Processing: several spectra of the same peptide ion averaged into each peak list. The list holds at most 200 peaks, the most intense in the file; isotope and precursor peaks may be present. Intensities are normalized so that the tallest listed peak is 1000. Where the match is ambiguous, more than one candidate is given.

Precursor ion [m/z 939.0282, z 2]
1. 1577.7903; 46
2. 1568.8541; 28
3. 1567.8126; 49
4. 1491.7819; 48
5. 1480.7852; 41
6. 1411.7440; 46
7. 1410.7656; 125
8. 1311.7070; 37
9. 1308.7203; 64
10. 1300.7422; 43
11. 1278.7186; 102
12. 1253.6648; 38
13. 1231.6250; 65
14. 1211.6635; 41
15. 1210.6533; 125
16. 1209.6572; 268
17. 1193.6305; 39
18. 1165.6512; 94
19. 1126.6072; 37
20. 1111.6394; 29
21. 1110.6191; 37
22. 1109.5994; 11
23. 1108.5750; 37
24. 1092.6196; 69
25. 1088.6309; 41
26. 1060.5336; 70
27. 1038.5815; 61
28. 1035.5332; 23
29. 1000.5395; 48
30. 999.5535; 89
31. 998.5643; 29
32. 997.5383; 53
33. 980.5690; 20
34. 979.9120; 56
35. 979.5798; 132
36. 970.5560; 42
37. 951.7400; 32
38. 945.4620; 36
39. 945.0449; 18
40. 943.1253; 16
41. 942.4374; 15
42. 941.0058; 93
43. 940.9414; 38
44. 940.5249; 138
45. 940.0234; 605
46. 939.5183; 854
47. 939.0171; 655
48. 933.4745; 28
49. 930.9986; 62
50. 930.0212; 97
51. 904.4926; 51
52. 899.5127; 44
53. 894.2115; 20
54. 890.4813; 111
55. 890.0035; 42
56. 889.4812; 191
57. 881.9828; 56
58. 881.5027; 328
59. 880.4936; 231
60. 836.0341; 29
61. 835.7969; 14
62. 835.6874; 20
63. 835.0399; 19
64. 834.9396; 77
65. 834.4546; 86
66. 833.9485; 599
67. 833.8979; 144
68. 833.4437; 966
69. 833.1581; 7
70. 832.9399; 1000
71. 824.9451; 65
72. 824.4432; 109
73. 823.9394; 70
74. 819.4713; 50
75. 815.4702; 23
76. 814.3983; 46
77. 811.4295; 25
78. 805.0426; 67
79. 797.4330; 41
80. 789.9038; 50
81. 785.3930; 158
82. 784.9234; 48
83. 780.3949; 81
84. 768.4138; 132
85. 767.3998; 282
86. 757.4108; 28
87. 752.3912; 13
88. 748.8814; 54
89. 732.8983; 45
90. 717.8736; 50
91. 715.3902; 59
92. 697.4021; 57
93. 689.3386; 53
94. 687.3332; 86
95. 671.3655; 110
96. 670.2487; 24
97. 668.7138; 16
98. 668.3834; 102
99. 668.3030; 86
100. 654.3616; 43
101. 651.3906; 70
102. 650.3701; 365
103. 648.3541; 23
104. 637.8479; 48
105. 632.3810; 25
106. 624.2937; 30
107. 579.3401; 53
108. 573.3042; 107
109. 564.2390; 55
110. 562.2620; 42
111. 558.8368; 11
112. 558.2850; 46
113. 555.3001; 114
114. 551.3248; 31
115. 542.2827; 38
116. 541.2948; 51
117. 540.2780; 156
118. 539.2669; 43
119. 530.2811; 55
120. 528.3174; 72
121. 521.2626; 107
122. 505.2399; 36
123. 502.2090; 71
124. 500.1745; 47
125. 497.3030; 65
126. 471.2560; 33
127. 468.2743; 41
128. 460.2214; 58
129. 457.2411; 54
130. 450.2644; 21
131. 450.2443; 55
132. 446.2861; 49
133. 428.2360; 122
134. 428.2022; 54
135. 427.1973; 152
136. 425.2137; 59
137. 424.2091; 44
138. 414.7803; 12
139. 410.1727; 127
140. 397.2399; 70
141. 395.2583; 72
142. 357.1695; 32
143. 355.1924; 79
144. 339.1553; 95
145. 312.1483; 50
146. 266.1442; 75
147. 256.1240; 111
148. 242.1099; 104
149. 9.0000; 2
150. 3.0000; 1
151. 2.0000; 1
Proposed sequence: VLPSATVTEVLNLLHDR (99%)
Mods: none
Formula: C83H141N23O26
Calculated mass: 1876.0418 Da
Explained intensity: 57%
Bonds covered: 12 of 16
Identified fragments:
256.1240 int(PSA)
357.1695 int(PSAT)
397.2399 b4
410.1727 y3-NH3
427.1973 y3
428.2022 y3 isotope
450.2644 b5-H2O
468.2743 b5
540.2780 y4
650.3701 b7-H2O
668.3834 b7
767.3998 y6
768.4138 y6 isotope
823.9394 y15-H2O++
824.4432 y15-H2O++ isotope
824.9451 y15-H2O++ 2nd isotope
832.9399 y15++
833.4437 y15++ isotope
833.9485 y15++ 2nd isotope
834.4546 y15++ 3rd isotope
880.4936 y7
889.4812 y16++
930.0212 parent-H2O++
939.0171 parent++
939.5183 parent++ isotope
940.0234 parent++ 2nd isotope
940.5249 parent++ 3rd isotope
997.5383 b10
1092.6196 b11-H2O
1108.5750 y9
1110.6191 b11
1111.6394 b11 isotope
1209.6572 y10
1210.6533 y10 isotope
1211.6635 y10 2nd isotope
1308.7203 y11
1480.7852 y13
1567.8126 y14

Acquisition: The sample analysed here came from Zea mays. Method used for fragmentation: CID.